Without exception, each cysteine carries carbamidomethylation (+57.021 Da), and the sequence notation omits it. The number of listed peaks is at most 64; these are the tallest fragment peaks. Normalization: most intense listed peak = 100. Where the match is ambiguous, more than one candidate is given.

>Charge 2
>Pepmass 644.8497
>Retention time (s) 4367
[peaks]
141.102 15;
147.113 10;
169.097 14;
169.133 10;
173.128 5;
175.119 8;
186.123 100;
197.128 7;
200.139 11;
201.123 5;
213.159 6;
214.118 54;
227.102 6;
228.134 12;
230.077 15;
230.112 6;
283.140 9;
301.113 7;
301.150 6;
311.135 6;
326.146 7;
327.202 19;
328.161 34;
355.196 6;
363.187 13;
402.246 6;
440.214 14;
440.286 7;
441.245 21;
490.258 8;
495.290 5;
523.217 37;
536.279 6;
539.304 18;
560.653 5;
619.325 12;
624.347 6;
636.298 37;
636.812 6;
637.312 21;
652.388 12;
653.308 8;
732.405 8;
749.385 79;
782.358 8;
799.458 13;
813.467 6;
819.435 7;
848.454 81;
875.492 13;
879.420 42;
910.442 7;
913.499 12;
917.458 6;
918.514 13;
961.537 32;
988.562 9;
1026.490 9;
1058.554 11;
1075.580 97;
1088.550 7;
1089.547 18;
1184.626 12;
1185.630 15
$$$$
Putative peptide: NVNLVLLCSEK
Match confidence: 99%
Molecular formula: C55H97N15O18S
Mass error: -0.6 ppm
Cleavages seen: 8 of 10
Protein match: Zinc finger RNA-binding protein (ZFR, Q96KR1)
Protein positions: 805-815
Organism: Homo sapiens
Residues whose order the peaks leave open: N1-V2, S9-E10
Ions assigned:
186.123	a2
1075.580	y9
848.454	y7
749.385	y6
214.118	b2
636.298	y5
523.217	y4
328.161	b3
961.537	y8
441.245	b4
327.202	int(VNL)
363.187	y3
228.134	int(NL)
200.139	int(NL-CO)
1058.554	y9-NH3
147.113	y1
440.286	int(NLVL)
311.135	b3-NH3
213.159	int(LV)

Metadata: The origin of the sample is Homo sapiens. Digestion enzyme: trypsin. Fragmentation = HCD.